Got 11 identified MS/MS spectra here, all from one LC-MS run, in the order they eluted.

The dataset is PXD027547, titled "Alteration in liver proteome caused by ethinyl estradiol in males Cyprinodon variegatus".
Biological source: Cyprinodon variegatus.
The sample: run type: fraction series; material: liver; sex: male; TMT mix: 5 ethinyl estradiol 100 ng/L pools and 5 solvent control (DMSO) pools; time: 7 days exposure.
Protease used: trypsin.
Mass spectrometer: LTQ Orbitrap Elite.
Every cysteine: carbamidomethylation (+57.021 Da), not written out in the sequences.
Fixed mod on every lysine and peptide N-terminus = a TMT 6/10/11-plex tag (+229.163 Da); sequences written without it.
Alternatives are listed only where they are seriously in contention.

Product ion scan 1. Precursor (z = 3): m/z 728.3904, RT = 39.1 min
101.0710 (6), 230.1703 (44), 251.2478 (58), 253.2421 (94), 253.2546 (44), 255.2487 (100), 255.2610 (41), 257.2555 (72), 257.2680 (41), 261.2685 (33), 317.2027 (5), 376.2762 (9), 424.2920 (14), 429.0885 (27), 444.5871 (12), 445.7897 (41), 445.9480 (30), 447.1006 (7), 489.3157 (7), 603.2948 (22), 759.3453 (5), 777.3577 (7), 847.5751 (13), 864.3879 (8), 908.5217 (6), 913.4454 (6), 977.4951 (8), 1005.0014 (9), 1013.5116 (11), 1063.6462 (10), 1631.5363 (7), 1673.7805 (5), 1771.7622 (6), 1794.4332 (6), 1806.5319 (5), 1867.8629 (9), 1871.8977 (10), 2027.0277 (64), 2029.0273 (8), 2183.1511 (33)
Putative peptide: SGGGDSSSQQSEGGKK
Estimated probability: 90%
PTMs: only the fixed ones | Molecular formula: C80[13C]12H154N23[15N]3O34 | Error: +2.7 ppm | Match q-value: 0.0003 | Protein match: Signal recognition particle 19 kDa protein (A0A3Q2EBI7) | Residues: 120-135 | Taxon: Cyprinodon variegatus | Measured neutral mass: 2182.149 Da | Residues the ladder does not order: G2-D5, S11-E12, G13-K15
Fragment annotation: 376.2762 y(1), 847.5751 y(4), 424.2920 y(4)++, 1063.6462 y(6), 317.2027 b(1), 603.2948 b(5), 777.3577 b(7), 864.3879 b(8), 759.3453 b(7)-H2O, 2183.1511 precursor, 101.0710 Q immonium, 230.1703 whole tag

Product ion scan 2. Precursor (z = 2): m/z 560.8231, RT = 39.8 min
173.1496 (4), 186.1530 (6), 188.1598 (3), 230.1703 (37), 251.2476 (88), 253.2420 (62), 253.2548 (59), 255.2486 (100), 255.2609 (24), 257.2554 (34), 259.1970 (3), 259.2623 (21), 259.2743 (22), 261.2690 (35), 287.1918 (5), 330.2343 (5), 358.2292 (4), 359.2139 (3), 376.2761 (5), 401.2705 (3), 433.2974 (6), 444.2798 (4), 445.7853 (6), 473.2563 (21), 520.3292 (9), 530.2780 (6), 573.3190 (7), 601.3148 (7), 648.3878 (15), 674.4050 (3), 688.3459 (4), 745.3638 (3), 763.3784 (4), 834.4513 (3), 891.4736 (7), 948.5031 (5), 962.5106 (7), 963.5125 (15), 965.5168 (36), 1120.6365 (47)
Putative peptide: GADGASGK
Estimated probability: 90%
PTMs: only the fixed ones | Molecular formula: C41[13C]8H83N11[15N]2O16 | Error: +2.4 ppm | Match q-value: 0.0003 | Protein match: Collagen, type I, alpha 1b (A0A3Q2E2Q0) | Residues: 650-657 | Taxon: Cyprinodon variegatus | Measured neutral mass: 1119.632 Da | Residues the ladder does not order: none
Fragment annotation: 376.2761 y(1), 433.2974 y(2), 520.3292 y(3), 648.3878 y(5), 834.4513 y(7), 287.1918 b(1), 358.2292 b(2), 473.2563 b(3), 530.2780 b(4), 601.3148 b(5), 688.3459 b(6), 745.3638 b(7), 259.1970 a(1), 330.2343 a(2), 573.3190 a(5), 1120.6365 precursor, 230.1703 whole tag

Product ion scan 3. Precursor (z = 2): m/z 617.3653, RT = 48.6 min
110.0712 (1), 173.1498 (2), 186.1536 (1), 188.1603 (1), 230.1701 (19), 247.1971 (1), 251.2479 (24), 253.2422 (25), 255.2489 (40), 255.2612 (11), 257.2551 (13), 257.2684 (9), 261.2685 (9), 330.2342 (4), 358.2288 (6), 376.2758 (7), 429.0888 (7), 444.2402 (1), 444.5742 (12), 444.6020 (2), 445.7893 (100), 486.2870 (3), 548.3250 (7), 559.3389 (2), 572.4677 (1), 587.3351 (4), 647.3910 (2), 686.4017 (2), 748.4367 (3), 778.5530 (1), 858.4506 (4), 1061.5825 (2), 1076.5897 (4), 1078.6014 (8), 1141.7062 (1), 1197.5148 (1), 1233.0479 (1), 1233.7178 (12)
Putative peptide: QQTVGDK
Estimated probability: 90%
PTMs: only the fixed ones | Molecular formula: C47[13C]8H94N12[15N]2O17 | Error: +2.4 ppm | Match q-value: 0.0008 | Measured neutral mass: 1232.716 Da | Residues the ladder does not order: G5-D6
Fragment annotation: 376.2758 y(1), 548.3250 y(3), 647.3910 y(4), 748.4367 y(5), 358.2288 b(1), 486.2870 b(2), 587.3351 b(3), 686.4017 b(4), 858.4506 b(6), 330.2342 a(1), 559.3389 a(3), 1233.7178 precursor, 230.1701 whole tag

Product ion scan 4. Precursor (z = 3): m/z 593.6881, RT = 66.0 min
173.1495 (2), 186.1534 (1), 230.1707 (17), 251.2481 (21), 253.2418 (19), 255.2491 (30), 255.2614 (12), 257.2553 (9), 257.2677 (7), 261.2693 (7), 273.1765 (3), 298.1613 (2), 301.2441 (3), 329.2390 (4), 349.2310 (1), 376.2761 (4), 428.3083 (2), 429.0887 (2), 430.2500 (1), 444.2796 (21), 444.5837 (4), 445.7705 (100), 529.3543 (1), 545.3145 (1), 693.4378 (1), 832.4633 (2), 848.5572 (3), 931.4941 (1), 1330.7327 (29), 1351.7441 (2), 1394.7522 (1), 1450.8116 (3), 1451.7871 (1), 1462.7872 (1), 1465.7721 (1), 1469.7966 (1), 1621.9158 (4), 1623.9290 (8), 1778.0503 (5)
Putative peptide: VVTAESDKDK
Estimated probability: 90%
PTMs: only the fixed ones | Molecular formula: C69[13C]12H138N15[15N]3O25 | Error: +1.7 ppm | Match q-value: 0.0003 | Measured neutral mass: 1778.042 Da | Residues the ladder does not order: A4-D7, K8-D9
Fragment annotation: 376.2761 y(1), 848.5572 y(3), 1351.7441 y(8), 1450.8116 y(9), 329.2390 b(1), 428.3083 b(2), 529.3543 b(3), 931.4941 b(7), 301.2441 a(1), 230.1707 whole tag

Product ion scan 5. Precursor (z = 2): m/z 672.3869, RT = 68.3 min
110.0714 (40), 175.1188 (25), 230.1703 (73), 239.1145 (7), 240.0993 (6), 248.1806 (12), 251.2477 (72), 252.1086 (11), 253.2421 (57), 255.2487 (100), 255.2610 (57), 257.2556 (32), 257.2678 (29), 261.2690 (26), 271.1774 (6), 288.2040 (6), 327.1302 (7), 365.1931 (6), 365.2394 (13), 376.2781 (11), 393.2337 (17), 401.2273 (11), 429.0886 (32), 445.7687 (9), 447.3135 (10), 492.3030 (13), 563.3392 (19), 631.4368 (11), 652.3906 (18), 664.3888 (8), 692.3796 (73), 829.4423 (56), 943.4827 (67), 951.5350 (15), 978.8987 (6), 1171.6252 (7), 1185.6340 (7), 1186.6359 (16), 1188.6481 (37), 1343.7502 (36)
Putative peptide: YVAEHNLIR
Estimated probability: 99%
PTMs: only the fixed ones | Molecular formula: C58[13C]4H99N16[15N]O16 | Error: +2.4 ppm | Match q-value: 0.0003 | Protein match: protein-glutamine gamma-glutamyltransferase (A0A3Q2CZ39) | Residues: 548-556 | Taxon: Cyprinodon variegatus | Measured neutral mass: 1342.759 Da | Residues the ladder does not order: none
Fragment annotation: 175.1188 y(1), 288.2040 y(2), 652.3906 y(5), 951.5350 y(8), 393.2337 b(1), 492.3030 b(2), 563.3392 b(3), 692.3796 b(4), 829.4423 b(5), 943.4827 b(6), 271.1774 y(2)-NH3, 365.2394 a(1), 664.3888 a(4), 365.1931 int(HNL), 110.0714 H immonium, 230.1703 whole tag

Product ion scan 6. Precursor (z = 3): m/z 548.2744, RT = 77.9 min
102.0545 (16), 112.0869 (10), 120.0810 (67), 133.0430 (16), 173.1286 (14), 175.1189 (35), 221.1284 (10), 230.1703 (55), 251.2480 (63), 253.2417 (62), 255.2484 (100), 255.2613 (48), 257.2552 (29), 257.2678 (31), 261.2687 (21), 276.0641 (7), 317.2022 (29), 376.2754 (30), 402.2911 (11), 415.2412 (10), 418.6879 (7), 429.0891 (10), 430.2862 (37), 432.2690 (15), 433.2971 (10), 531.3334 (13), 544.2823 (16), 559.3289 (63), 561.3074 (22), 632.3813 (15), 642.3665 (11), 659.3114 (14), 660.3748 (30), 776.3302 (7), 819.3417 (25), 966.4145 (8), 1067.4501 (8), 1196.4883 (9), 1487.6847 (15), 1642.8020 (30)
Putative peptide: SLETFCDETRR
Estimated probability: 99%
PTMs: only the fixed ones | Molecular formula: C65[13C]4H112N19[15N]O24S | Error: +1.8 ppm | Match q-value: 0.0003 | Protein match: Leucine--tRNA ligase, cytoplasmic (A0A3Q2D199) | Residues: 555-565 | Taxon: Cyprinodon variegatus | Measured neutral mass: 1641.801 Da | Residues the ladder does not order: C6-D7, T9-R10
Fragment annotation: 175.1189 y(1), 432.2690 y(3), 561.3074 y(4), 418.6879 y(6)++, 317.2022 b(1), 430.2862 b(2), 559.3289 b(3), 660.3748 b(4), 415.2412 y(3)-NH3, 544.2823 y(4)-NH3, 659.3114 y(5)-NH3, 819.3417 y(6)-NH3, 966.4145 y(7)-NH3, 1067.4501 y(8)-NH3, 642.3665 b(4)-H2O, 402.2911 a(2), 531.3334 a(3), 632.3813 a(4), 1642.8020 precursor, 276.0641 int(CD), 102.0545 E immonium, 112.0869 R-NH3 immonium, 120.0810 F immonium, 133.0430 C(cam) immonium, 230.1703 whole tag

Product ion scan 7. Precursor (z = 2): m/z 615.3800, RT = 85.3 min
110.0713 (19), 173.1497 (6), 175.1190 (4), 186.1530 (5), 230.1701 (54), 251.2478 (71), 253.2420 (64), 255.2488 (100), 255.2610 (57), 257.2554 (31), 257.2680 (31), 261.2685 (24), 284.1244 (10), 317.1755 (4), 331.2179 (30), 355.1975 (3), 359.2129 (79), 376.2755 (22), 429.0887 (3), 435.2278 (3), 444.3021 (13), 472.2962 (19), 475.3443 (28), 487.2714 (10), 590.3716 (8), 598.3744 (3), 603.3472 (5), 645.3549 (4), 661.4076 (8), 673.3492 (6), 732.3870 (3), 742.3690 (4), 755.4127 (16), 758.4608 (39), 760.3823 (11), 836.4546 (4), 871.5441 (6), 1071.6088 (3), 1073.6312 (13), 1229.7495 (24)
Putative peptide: EIPADVK
Estimated probability: 99%
PTMs: only the fixed ones | Molecular formula: C50[13C]8H98N10[15N]2O16 | Error: +1.8 ppm | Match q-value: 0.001 | Protein match: Lactoylglutathione lyase (A0A3Q2CG04) | Residues: 74-80 | Taxon: Cyprinodon variegatus | Measured neutral mass: 1228.745 Da | Residues the ladder does not order: none
Fragment annotation: 376.2755 y(1), 475.3443 y(2), 590.3716 y(3), 661.4076 y(4), 758.4608 y(5), 871.5441 y(6), 359.2129 b(1), 472.2962 b(2), 755.4127 b(5), 331.2179 a(1), 444.3021 a(2), 1229.7495 precursor, 284.1244 int(PAD), 230.1701 whole tag

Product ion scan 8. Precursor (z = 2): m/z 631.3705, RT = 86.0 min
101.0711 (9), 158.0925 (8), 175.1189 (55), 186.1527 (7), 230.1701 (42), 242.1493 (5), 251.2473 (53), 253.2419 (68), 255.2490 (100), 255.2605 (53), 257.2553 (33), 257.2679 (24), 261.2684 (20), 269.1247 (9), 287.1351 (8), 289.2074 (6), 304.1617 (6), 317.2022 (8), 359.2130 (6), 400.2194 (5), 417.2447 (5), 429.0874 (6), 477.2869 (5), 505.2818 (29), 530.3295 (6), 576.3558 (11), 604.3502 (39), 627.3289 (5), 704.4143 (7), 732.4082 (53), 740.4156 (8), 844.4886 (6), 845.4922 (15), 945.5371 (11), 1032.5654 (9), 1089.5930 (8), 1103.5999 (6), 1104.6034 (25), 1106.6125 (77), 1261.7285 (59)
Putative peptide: STSVQLLER
Estimated probability: 99%
PTMs: only the fixed ones | Molecular formula: C51[13C]4H97N14[15N]O18 | Error: +1.9 ppm | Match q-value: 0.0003 | Measured neutral mass: 1260.726 Da | Residues the ladder does not order: none
Fragment annotation: 175.1189 y(1), 304.1617 y(2), 417.2447 y(3), 530.3295 y(4), 844.4886 y(7), 945.5371 y(8), 317.2022 b(1), 505.2818 b(3), 604.3502 b(4), 732.4082 b(5), 845.4922 b(6), 158.0925 y(1)-NH3, 287.1351 y(2)-NH3, 400.2194 y(3)-NH3, 289.2074 a(1), 477.2869 a(3), 576.3558 a(4), 704.4143 a(5), 1261.7285 precursor, 101.0711 Q immonium, 230.1701 whole tag

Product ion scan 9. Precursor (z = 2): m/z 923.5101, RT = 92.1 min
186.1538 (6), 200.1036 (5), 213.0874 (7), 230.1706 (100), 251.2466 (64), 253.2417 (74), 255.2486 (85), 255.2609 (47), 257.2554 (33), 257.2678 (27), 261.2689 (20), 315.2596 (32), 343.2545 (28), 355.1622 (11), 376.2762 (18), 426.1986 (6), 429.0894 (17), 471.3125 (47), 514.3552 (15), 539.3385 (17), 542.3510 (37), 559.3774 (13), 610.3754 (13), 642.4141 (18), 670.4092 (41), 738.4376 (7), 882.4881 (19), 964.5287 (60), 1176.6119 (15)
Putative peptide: IQAQPDPEQAYK
Estimated probability: 99%
PTMs: only the fixed ones | Molecular formula: C77[13C]8H134N18[15N]2O25 | Error: +1.0 ppm | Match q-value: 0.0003 | Protein match: Dehydrogenase/reductase SDR family member 6 (A0A3Q2CY95) | Residues: 189-200 | Taxon: Cyprinodon variegatus | Measured neutral mass: 1845.006 Da | Residues the ladder does not order: P5-D6, P7-E8
Fragment annotation: 376.2762 y(1), 539.3385 y(2), 610.3754 y(3), 738.4376 y(4), 964.5287 y(6), 1176.6119 y(8), 343.2545 b(1), 471.3125 b(2), 542.3510 b(3), 670.4092 b(4), 882.4881 b(6), 315.2596 a(1), 514.3552 a(3), 642.4141 a(4), 355.1622 int(PEQ), 426.1986 int(PEQA), 230.1706 whole tag

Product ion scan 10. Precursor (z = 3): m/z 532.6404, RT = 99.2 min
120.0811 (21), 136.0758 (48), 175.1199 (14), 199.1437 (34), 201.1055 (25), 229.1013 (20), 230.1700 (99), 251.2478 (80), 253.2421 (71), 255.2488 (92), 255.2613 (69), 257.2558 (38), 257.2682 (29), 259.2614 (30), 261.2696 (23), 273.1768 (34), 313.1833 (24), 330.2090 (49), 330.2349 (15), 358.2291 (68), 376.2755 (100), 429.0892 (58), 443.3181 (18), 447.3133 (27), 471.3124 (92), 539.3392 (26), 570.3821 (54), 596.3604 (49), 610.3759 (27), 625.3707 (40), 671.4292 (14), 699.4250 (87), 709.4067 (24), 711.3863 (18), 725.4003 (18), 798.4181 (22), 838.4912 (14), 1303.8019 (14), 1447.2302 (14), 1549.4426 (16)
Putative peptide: QIVEVSDGYK
Estimated probability: 99%
PTMs: only the fixed ones | Molecular formula: C66[13C]8H120N14[15N]2O22 | Error: +1.3 ppm | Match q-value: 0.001 | Protein match: UDP-glucose 6-dehydrogenase (A0A3Q2DVF3) | Residues: 115-124 | Taxon: Cyprinodon variegatus | Measured neutral mass: 1594.899 Da | Residues the ladder does not order: none
Fragment annotation: 376.2755 y(1), 539.3392 y(2), 596.3604 y(3), 711.3863 y(4), 798.4181 y(5), 358.2291 b(1), 471.3124 b(2), 570.3821 b(3), 699.4250 b(4), 330.2349 a(1), 443.3181 a(2), 671.4292 a(4), 136.0758 Y immonium, 230.1700 whole tag

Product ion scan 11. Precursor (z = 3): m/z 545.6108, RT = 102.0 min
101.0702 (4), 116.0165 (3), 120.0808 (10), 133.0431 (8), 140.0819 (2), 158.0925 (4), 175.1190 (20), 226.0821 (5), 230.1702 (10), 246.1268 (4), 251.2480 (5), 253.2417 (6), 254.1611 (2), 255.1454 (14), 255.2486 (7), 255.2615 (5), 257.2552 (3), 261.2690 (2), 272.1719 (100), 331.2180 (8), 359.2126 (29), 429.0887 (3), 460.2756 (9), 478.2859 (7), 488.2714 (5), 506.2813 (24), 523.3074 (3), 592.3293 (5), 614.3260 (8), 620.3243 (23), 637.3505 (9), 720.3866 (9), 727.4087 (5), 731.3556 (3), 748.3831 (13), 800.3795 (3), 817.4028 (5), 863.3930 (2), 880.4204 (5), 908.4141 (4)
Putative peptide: EFNQCILNDPR
Estimated probability: 99%
PTMs: only the fixed ones | Molecular formula: C67[13C]4H112N19[15N]O22S | Error: +1.2 ppm | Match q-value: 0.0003 | Measured neutral mass: 1633.811 Da | Residues the ladder does not order: L7-D9
Fragment annotation: 175.1190 y(1), 272.1719 y(2), 614.3260 y(5), 727.4087 y(6), 359.2126 b(1), 506.2813 b(2), 620.3243 b(3), 748.3831 b(4), 908.4141 b(5), 158.0925 y(1)-NH3, 254.1611 y(2)-H2O, 255.1454 y(2)-NH3, 488.2714 b(2)-H2O, 731.3556 b(4)-NH3, 331.2180 a(1), 478.2859 a(2), 592.3293 a(3), 720.3866 a(4), 880.4204 a(5), 101.0702 Q immonium, 120.0808 F immonium, 133.0431 C(cam) immonium, 230.1702 whole tag